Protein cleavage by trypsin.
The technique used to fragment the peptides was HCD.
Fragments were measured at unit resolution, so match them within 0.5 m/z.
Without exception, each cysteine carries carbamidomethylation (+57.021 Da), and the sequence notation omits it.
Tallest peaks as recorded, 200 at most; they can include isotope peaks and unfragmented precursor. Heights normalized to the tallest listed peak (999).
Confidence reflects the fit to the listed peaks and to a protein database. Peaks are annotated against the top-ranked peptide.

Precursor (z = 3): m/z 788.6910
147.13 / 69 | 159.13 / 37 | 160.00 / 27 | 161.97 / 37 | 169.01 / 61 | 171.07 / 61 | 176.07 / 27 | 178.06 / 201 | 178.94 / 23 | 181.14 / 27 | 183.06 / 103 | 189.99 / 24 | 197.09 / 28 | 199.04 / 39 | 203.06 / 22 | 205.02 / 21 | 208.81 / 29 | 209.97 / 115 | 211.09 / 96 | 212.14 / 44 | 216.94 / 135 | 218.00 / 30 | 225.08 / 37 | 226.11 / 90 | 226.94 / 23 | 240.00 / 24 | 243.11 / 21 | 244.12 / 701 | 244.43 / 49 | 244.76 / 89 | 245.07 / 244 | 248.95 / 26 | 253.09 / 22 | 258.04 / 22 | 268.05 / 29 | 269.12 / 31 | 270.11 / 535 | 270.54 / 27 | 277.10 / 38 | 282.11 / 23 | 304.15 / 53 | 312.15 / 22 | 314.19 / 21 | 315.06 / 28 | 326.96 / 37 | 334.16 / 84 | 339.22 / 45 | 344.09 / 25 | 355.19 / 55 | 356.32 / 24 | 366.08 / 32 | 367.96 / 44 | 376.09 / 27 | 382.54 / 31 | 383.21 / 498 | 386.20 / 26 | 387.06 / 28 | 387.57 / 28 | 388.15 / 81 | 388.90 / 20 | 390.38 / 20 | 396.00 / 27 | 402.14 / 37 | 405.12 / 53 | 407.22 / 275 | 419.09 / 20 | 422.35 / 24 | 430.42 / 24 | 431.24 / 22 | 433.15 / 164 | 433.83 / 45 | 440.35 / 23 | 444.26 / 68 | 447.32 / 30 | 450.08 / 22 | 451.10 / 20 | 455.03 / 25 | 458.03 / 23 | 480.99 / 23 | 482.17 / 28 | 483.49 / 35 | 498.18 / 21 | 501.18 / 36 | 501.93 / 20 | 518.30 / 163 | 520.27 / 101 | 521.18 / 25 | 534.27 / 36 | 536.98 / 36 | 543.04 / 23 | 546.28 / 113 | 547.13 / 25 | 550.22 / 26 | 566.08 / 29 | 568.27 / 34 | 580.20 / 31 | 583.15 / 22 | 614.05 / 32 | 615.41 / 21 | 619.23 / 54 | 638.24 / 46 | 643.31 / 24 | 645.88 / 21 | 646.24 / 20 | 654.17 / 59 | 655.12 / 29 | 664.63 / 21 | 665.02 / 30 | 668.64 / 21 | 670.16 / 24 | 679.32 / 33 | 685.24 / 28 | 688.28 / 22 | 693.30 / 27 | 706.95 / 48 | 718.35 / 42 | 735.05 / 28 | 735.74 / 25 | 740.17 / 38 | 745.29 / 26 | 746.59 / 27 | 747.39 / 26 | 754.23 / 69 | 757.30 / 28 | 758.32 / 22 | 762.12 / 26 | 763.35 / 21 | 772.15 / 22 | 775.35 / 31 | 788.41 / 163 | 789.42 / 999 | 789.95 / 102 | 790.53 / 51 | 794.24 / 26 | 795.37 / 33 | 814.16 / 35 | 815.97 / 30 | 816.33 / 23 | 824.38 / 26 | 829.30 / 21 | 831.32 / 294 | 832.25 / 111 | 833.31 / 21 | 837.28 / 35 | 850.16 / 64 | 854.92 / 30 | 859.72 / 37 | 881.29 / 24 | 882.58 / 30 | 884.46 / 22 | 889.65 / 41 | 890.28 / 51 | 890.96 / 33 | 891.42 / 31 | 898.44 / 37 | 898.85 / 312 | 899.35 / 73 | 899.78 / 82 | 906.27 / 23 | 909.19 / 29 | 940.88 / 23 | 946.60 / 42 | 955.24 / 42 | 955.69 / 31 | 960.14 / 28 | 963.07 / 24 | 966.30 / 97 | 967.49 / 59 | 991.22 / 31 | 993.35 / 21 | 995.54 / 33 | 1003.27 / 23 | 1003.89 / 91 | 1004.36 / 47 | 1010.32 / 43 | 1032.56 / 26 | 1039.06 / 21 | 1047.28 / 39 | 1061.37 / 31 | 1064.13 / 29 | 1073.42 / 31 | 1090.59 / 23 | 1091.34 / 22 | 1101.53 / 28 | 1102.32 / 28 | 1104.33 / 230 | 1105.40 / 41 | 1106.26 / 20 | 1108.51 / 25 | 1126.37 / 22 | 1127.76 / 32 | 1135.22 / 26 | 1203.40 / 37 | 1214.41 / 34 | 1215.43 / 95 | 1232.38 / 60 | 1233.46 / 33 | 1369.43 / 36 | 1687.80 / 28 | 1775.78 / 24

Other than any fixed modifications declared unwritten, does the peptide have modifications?
No reportable modification.

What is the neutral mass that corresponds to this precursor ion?
Evaluating 3 × (m/z − 1.00728) gives 2363.051 Da.

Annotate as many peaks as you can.
y2 +ER: 304.15
y3 +E: 433.15
y4 +T: 534.27
y7 +PAE: 831.32
y10 +TGD: 1104.33
y11 +Q: 1232.38
y15²⁺: 850.16
y16²⁺ +P: 898.85
y18²⁺ +PL: 1003.89
b5: 568.27
b8 +PES: 881.29
b18²⁺: 966.30
y11-NH3: 1215.43
b5-H2O: 550.22
y3²⁺ or a2: 216.94
y7 M+1: 832.25
y10 M+1: 1105.40
y11 M+1: 1233.46

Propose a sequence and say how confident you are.
1. DELPLPESNHQTGDPAETEER (prob. 99%)

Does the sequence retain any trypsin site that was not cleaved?
Zero.

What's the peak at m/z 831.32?
m/z 831.32 corresponds to y7, i.e. the last 7 residues (PAETEER), charge 1+.